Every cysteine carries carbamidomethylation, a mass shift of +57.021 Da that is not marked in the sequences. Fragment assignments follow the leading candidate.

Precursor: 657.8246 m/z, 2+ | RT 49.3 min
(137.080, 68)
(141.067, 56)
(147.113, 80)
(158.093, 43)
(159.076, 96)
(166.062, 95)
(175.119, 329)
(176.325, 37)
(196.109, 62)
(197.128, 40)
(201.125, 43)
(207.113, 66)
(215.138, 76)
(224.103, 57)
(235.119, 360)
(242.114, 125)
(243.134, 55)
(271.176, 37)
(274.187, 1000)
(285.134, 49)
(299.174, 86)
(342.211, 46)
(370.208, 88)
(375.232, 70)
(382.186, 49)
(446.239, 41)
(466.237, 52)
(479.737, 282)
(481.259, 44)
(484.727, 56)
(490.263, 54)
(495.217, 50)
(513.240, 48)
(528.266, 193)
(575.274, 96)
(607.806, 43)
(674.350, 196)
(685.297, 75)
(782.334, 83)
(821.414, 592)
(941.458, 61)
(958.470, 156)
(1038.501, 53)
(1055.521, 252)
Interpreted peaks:
175.119,y1 +R
274.187,y2 +V
446.239,y4 +GD
575.274,y5 +E
674.350,y6 +V
821.414,y7 +F
958.470,y8 +H
479.737,y8++
1055.521,y9 +P
528.266,y9++
159.076,b2 +GT
158.093,y1-NH3
941.458,y8-NH3
1038.501,y9-NH3
141.067,b2-H2O
242.114,b3-H2O
235.119,int(PH)
285.134,int(HF)
382.186,int(PHF)
481.259,int(PHFV)
Potential peptides: {"GTTPHFVEGDVR": "very strong"}
Modifications: none
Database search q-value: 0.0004
Source protein: UDP-glucose 4-epimerase (Rmet_3676, Q1LH28)
Position in protein: 51-62
Measured neutral mass: 1313.635 Da
Order not shown by the fragments: G1-T2, G9-D10

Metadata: Species sampled: Cupriavidus metallidurans CH34. Experimental condition: medium: Tris-buffered mineral salt medium with sodium gluconate. Digestion of the proteins employed trypsin. Data were collected with HCD fragmentation on Orbitrap Exploris 480.